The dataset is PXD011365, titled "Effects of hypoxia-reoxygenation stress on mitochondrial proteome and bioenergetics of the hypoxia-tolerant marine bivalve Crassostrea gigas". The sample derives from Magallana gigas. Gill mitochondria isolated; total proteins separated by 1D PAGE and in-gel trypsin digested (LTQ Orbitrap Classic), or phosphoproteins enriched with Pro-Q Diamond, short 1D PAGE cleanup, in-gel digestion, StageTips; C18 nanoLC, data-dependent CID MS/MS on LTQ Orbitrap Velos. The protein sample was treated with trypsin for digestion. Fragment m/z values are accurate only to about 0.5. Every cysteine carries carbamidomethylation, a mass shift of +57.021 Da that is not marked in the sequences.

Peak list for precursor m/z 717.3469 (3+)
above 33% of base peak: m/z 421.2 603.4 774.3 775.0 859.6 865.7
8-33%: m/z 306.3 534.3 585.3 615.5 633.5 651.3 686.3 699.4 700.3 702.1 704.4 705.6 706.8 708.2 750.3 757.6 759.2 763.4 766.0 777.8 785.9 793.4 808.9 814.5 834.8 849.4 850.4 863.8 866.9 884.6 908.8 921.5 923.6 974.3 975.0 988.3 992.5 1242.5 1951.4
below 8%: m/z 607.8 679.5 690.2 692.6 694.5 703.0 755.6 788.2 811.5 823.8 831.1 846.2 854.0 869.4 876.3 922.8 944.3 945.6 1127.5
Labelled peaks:
y2: 306.3
y3: 421.2
y4: 534.3
b6-H2O: 585.3
b6: 603.4
b12++: 615.5
y5: 633.5
b13++: 679.5
b7: 704.4
b7 M+1: 705.6
b14-H2O++: 750.3
b14++: 759.2
y13++: 774.3
y6: 793.4
b15++: 808.9
y14++: 823.8
y15++: 859.6
b16++: 865.7
y16++: 908.8
y7: 921.5
b17++: 922.8
b18++: 988.3
y8: 992.5
Ranking:
* TTMVAVTPEEVAQCVLDMR, 0.99
Modifications: only the fixed ones | Elemental formula: C89H152N24O31S3 | Error: -1.3 ppm | Matched intensity: 53% | Bond coverage: 13 of 18 | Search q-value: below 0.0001 | Precursor neutral mass: 2149.019 Da